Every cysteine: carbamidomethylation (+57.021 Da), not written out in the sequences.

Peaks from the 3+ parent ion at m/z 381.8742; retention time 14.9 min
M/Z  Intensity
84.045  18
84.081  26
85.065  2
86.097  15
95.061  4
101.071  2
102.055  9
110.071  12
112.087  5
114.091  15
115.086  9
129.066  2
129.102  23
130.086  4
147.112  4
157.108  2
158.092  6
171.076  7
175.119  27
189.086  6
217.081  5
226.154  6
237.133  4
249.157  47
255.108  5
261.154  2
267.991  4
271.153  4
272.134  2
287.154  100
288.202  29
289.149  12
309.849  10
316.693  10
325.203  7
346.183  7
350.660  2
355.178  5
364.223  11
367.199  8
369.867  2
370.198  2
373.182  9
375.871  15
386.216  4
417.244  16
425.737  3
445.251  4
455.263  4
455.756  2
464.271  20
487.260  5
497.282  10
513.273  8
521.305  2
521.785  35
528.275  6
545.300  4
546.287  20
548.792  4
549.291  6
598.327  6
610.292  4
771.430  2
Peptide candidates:
1. TDRPKEEIR (prob. 0.99)
Mods: none
Formula: C47H82N16O17
Intensity explained: 46%
Bonds covered: 7 of 8
Stretches of unproven order: P4-K5
Fragment ions: y1 175.119 | y2 288.202 | y3 417.244 | y4 546.287 | y6 771.430 | y7(2+) 464.271 | y7(3+) 309.849 | y8(2+) 521.785 | b2 217.081 | b3 373.182 | b5 598.327 | y1-H2O 157.108 | y1-NH3 158.092 | y4-H2O 528.275 | y7-H2O(2+) 455.263 | y7-NH3(2+) 455.756 | y8-NH3(2+) 513.273 | a2 189.086 | p-H2O(3+) 375.871 | int(DRPK) 497.282 | immonium E-H2O 84.045 | immonium K-NH3 84.081 | immonium L/I 86.097 | immonium E 102.055 | immonium R-NH3 112.087

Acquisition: The biological source of the sample is Homo sapiens. Digestion: trypsin. Fragmentation = HCD.